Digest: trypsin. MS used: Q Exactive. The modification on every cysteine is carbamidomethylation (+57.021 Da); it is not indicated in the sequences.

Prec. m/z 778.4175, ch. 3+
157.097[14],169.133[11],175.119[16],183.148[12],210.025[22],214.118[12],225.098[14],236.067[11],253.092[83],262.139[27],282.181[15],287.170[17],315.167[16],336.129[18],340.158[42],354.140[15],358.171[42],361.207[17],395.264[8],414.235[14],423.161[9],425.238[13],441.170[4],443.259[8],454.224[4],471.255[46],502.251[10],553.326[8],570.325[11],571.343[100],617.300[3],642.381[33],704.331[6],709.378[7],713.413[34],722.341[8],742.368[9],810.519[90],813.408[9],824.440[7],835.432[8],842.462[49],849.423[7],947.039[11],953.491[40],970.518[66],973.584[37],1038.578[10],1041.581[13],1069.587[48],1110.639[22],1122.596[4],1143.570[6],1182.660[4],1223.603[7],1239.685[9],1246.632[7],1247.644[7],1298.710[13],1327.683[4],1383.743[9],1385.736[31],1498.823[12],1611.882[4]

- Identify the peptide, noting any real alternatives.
  DHTSPLALISGMHYPLAQLIR
Certainty: firm, 99%

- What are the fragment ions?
  y1 +R at 175.119; y7 at 810.519; y8 +Y at 973.584; y9 +H at 1110.639; y11 +GM at 1298.710; y12 +S at 1385.736; y13 +I at 1498.823; y14 +L at 1611.882; y17++ +PLA at 947.039; b2 +DH at 253.092; b3 +T at 354.140; b4 +S at 441.170; b7 +PLA at 722.341; b8 +L at 835.432; b12 at 1223.603; b3-H2O at 336.129; b4-H2O at 423.161; b7-H2O at 704.331; a2 at 225.098; internal-PLA at 282.181; internal-PLAL at 395.264

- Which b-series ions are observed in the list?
  b2, b3, b4, b7, b8 and b12.